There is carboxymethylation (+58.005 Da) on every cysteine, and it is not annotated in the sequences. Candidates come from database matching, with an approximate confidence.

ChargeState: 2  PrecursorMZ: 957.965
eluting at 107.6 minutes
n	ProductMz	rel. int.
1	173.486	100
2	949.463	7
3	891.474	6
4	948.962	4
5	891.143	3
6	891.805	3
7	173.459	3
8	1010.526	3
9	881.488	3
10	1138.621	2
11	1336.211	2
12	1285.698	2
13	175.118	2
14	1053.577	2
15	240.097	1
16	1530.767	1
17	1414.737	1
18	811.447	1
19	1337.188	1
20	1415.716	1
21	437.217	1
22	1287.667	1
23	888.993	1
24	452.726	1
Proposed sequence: EQQDEFKEAFLLFDR (almost certain)
Chemical formula: C87H127N21O28
Monoisotopic mass: 1913.9159 Da
Cleavages seen: 7 of 14
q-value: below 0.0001
Measured neutral mass: 1913.915 Da
What each peak is:
* 175.118 = y1
* 240.097 = b2-18
* 437.217 = y3
* 881.488 = y7
* 948.962 = parent-18^2
* 949.463 = parent-17^2
* 1010.526 = y8
* 1138.621 = y9
* 1285.698 = y10
* 1414.737 = y11

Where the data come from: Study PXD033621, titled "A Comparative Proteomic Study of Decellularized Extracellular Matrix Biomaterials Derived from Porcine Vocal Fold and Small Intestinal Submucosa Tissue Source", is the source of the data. Material from Sus scrofa was analysed. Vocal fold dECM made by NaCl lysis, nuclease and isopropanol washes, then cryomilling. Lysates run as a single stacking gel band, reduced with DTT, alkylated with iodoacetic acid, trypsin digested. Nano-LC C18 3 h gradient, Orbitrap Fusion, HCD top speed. Sample conditions: material: vocal fold; treatment: decellularized. The enzyme used for digestion was trypsin. The instrument in this experiment was Orbitrap Fusion.